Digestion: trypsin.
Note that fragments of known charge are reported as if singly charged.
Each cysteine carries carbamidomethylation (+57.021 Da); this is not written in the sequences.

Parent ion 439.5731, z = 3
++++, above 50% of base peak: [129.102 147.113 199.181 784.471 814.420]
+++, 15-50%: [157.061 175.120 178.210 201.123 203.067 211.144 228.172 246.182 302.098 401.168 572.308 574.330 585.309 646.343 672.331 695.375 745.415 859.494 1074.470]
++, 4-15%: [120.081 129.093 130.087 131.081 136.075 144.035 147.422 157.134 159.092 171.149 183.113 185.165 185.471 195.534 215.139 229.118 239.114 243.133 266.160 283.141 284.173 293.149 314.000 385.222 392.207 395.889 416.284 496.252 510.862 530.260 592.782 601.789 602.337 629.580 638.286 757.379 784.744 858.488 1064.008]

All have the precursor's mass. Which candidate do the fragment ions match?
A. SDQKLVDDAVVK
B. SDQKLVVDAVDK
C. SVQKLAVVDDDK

A = SDQKLVDDAVVK.

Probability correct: 99%
Ions assigned:
129.102 → y1-H2O
130.087 → y1-NH3
147.113 → y1
203.067 → b2
228.172 → y2-H2O
246.182 → y2
266.160 → y5++
302.098 → int. DDA
401.168 → int. VDDA
416.284 → y4
572.308 → b5
646.343 → y6
745.415 → y7
858.488 → y8